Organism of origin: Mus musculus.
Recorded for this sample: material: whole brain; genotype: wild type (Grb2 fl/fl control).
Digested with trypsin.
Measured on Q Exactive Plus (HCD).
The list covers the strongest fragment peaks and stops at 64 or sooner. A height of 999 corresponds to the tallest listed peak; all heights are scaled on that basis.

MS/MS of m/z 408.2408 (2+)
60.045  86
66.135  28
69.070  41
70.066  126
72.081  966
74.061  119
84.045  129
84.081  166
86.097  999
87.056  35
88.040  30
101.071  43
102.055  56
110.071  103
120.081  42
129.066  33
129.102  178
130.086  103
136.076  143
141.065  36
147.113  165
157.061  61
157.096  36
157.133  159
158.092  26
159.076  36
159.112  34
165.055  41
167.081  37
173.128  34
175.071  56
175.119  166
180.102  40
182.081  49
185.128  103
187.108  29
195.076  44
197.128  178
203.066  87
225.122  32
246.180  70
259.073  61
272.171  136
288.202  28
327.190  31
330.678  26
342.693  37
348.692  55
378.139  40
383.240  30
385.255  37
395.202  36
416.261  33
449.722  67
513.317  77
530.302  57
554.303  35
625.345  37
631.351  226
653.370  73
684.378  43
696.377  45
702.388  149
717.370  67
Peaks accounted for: 175.119 [y1]; 288.202 [y2]; 416.261 [y3]; 530.302 [y4]; 631.351 [y5]; 702.388 [y6]; 185.128 [b2]; 158.092 [y1-NH3]; 684.378 [y6-H2O]; 342.693 [y6-H2O 2+]; 157.133 [a2]; 74.061 [immonium T]; 84.045 [immonium Q-NH3]; 86.097 [immonium L/I]; 87.056 [immonium N]; 101.071 [immonium Q]
Best candidate: IATNQLR, 99%
Molecular formula: C34H62N12O11; Precursor mass error: +1.2 ppm; Explained intensity: 37%; Bond coverage: 6 of 6; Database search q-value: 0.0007; Taxon: Mus musculus; Measured neutral mass: 814.467 Da; Order not fixed by the main ion series: none